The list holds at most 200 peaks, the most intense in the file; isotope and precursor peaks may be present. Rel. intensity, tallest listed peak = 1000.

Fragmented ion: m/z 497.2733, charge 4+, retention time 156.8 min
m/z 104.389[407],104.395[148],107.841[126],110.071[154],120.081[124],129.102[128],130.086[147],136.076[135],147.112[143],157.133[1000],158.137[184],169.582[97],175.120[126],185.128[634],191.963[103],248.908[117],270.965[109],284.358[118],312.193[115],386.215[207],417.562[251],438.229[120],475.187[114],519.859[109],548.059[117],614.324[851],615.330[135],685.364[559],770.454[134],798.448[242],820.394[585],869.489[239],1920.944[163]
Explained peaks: 147.112 (y1); 438.229 (y4); 820.394 (y8); 386.215 (b3); 614.324 (b5); 685.364 (b6); 798.448 (b7); 869.489 (b8); 129.102 (y1-H2O); 130.086 (y1-NH3); 770.454 (a7); 157.133 (int AL-CO); 185.128 (int AL); 110.071 (imm. H); 136.076 (imm. Y); 158.137 (int AL-CO 13C); 615.330 (b5 13C)
Best hit: RTQLDALAIAIGTSHGAYK (confidence 0.90)
Modifications: none
Molecular formula: C87H144N26O27
Intensity explained: 70%
Bond coverage: 8 of 18
Protein: Fructose-1,6-bisphosphate aldolase (fba, A0ABR4R8W4)
Location: 184-202
Precursor neutral mass: 1985.064 Da
Residues the ladder does not order: R1-Q3, L4-D5, I9-I11, G12-H15, G16-Y18

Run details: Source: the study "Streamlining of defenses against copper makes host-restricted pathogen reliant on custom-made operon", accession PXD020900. Sample from Bordetella bronchiseptica. enzyme=trypsin. Data acquired on Q Exactive.